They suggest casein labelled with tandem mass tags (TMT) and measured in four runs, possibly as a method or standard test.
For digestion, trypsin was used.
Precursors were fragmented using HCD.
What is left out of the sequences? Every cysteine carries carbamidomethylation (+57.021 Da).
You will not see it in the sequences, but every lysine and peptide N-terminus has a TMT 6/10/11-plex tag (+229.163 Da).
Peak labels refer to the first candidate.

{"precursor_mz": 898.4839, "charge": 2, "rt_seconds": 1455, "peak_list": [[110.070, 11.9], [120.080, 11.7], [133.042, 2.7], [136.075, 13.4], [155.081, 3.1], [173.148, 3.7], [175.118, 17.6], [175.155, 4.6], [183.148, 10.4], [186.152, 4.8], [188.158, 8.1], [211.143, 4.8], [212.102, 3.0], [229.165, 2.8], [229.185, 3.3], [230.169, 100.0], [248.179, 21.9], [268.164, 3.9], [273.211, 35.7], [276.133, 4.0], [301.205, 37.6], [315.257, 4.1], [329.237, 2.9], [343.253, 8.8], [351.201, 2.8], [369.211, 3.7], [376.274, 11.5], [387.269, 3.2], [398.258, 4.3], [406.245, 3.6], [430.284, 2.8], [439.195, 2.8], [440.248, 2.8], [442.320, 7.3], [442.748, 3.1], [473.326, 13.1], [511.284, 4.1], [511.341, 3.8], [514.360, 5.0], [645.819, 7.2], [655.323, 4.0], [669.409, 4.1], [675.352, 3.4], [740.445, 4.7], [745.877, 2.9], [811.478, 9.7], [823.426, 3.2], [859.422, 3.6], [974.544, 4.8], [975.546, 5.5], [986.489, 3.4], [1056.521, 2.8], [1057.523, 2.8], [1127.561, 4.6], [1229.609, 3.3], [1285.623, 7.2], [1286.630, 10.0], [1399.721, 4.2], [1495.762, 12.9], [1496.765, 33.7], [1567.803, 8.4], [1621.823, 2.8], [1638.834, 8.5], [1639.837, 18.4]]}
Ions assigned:
| m/z | ion |
|---|---|
| 175.118 | y1 |
| 387.269 | y3 |
| 675.352 | y5 |
| 1056.521 | y8 |
| 1127.561 | y9 |
| 1285.623 | y11 |
| 1495.762 | y13 |
| 301.205 | b1 |
| 398.258 | b2 |
| 511.341 | b3 |
| 669.409 | b5 |
| 740.445 | b6 |
| 811.478 | b7 |
| 974.544 | b8 |
| 273.211 | a1 |
| 268.164 | int(PLG) |
| 369.211 | int(PLGT) |
| 439.195 | int(YFQ) |
| 440.248 | int(PLGTA) |
| 511.284 | int(PLGTAA) |
| 120.080 | Imm-F |
| 133.042 | Imm-C(cam) |
| 136.075 | Imm-Y |
| 230.169 | tag ion |
| 975.546 | b8 isotope |
| 1057.523 | y8 isotope |
| 1286.630 | y11 isotope |
Candidates, best first: {"APLGTAAYFQCLVR": "50%", "APIGTAAYFQCLVR": "50%"}
Measured neutral mass: 1794.953 Da